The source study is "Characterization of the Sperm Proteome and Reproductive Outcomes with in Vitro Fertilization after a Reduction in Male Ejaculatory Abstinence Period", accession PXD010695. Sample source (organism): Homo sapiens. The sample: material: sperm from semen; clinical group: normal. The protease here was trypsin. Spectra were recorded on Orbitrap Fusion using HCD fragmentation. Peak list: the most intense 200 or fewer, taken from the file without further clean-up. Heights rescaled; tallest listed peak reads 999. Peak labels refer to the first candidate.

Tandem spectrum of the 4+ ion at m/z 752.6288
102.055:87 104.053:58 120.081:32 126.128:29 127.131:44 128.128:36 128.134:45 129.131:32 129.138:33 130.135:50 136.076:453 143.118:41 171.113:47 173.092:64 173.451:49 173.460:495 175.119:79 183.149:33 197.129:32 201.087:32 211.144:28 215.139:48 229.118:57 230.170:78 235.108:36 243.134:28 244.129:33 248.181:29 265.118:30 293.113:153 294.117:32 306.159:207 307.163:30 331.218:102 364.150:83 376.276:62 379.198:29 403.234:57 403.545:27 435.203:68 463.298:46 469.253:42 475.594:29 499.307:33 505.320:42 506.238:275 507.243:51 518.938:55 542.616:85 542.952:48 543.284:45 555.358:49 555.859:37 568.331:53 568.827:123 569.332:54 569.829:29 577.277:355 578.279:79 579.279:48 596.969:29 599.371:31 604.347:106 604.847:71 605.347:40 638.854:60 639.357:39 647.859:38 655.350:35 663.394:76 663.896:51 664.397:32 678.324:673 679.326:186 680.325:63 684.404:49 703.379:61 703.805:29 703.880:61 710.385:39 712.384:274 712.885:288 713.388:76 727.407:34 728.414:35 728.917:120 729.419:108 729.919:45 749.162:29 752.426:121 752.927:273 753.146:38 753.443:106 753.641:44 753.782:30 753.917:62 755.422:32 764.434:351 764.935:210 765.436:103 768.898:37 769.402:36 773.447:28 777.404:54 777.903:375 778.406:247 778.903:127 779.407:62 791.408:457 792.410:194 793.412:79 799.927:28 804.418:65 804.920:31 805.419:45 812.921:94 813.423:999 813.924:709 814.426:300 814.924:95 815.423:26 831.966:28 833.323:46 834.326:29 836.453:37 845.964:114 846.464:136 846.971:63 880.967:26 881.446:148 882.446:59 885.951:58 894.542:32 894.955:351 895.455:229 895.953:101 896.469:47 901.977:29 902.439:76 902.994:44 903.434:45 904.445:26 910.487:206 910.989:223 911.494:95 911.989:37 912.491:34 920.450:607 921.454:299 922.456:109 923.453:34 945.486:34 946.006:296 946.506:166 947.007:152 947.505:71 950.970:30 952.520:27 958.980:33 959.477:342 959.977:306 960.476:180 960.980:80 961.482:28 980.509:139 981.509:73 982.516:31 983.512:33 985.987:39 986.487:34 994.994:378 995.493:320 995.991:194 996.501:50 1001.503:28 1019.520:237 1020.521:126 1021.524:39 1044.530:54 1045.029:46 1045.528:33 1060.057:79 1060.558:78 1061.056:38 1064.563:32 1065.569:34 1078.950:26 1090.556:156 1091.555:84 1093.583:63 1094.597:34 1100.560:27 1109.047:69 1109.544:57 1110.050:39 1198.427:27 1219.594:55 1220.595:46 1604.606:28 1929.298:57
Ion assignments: y1 +R = 175.119; y2 +M = 306.159; y3 +E = 435.203; y4 +A = 506.238; y5 +A = 577.277; y6 +T = 678.324; y7 +L = 791.408; y8 +E = 920.450; y9 +V = 1019.520; y10 +A = 1090.556; y11 +E = 1219.594; b1 +[+229.1629]-T = 331.218; b3 +PA = 499.307; b6 2+ +S[+79.9663]K[+229.1629]I = 568.827; b7 2+ +A = 604.347; b8 2+ +S = 647.859; b9 2+ +E = 712.384; b10 2+ +M = 777.903; b11 2+ +A = 813.423; b12 2+ +Y = 894.955; b13 2+ +E = 959.477; b14 2+ +A = 994.994; b15 2+ +V = 1044.530; b16 2+ +E = 1109.047; y8-H2O = 902.439; y9-H2O = 1001.503; b4-H3PO4 = 568.331; b5-H3PO4 2+ = 463.298; b7-H3PO4 2+ = 555.358; b8-H2O 2+ = 638.854; b9-H3PO4 2+ = 663.394; b9-H2O 2+ = 703.379; b10-H3PO4 2+ = 728.917; b10-H2O 2+ = 768.898; b11-H3PO4 2+ = 764.434; b11-H2O 2+ = 804.418; b12-H3PO4 2+ = 845.964; b12-H2O 2+ = 885.951; b13-H3PO4 2+ = 910.487; b13-NH3 2+ = 950.970; b14-H3PO4 2+ = 946.006; b14-H2O 2+ = 985.987; b16-H3PO4 2+ = 1060.057; internal AV-CO = 143.118; internal AV = 171.113; internal TA = 173.092; internal LT-H2O = 197.129; internal EA = 201.087; internal LT = 215.139; internal VE = 229.118; internal AY = 235.108; internal EL = 243.134; internal TAA = 244.129; internal YE-CO = 265.118; internal YE = 293.113; internal AYE = 364.150; immonium E = 102.055; immonium M = 104.053; immonium Y = 136.076; tag ion = 230.170; reporter ion = 126.128; reporter ion = 127.131; reporter ion = 128.128; reporter ion = 128.134; reporter ion = 129.131; reporter ion = 129.138; reporter ion = 130.135; internal YE M+1 = 294.117; y2 M+1 = 307.163; y4 M+1 = 507.243; b7-H3PO4 2+ M+1 = 555.859; b6 2+ M+1 = 569.332; b6 2+ M+2 = 569.829; y5 M+1 = 578.279; y5 M+2 = 579.279; b7 2+ M+1 = 604.847; b7 2+ M+2 = 605.347; b8-H2O 2+ M+1 = 639.357; b9-H3PO4 2+ M+1 = 663.896; b9-H3PO4 2+ M+2 = 664.397; y6 M+1 = 679.326; y6 M+2 = 680.325; b9-H2O 2+ M+1 = 703.880; b9 2+ M+1 = 712.885; b9 2+ M+2 = 713.388; b10-H3PO4 2+ M+1 = 729.419; b10-H3PO4 2+ M+2 = 729.919; b11-H3PO4 2+ M+1 = 764.935; b11-H3PO4 2+ M+2 = 765.436; b10-H2O 2+ M+1 = 769.402; b10 2+ M+1 = 778.406; b10 2+ M+2 = 778.903; b10 2+ M+3 = 779.407; y7 M+1 = 792.410; y7 M+2 = 793.412; b11-H2O 2+ M+1 = 804.920; b11-H2O 2+ M+2 = 805.419; b11 2+ M+1 = 813.924; b11 2+ M+2 = 814.426; b11 2+ M+3 = 814.924; b12-H3PO4 2+ M+1 = 846.464; b12-H3PO4 2+ M+2 = 846.971; b12 2+ M+1 = 895.455; b12 2+ M+2 = 895.953; y8-H2O M+1 = 903.434; y8-H2O M+2 = 904.445; b13-H3PO4 2+ M+1 = 910.989; b13-H3PO4 2+ M+2 = 911.494; b13-H3PO4 2+ M+3 = 911.989; y8 M+1 = 921.454; y8 M+2 = 922.456; y8 M+3 = 923.453; b14-H3PO4 2+ M+1 = 946.506; b14-H3PO4 2+ M+2 = 947.007; b14-H3PO4 2+ M+3 = 947.505; b13 2+ M+1 = 959.977; b13 2+ M+2 = 960.476; b13 2+ M+3 = 960.980; b14-H2O 2+ M+1 = 986.487; b14 2+ M+1 = 995.493; b14 2+ M+2 = 995.991; b14 2+ M+3 = 996.501; y9 M+1 = 1020.521; y9 M+2 = 1021.524; b15 2+ M+1 = 1045.029; b15 2+ M+2 = 1045.528; b16-H3PO4 2+ M+1 = 1060.558; b16-H3PO4 2+ M+2 = 1061.056; y10 M+1 = 1091.555; b16 2+ M+1 = 1109.544; b16 2+ M+2 = 1110.050; y11 M+1 = 1220.595
Suggested sequence: [+229.1629]-TPAS[+79.9663]K[+229.1629]IASEMAYEAVELTAAEMR [firm]
Error: +0.4 ppm; Precursor neutral mass: 3006.486 Da; Order not shown by the fragments: P2-A3, S4-I6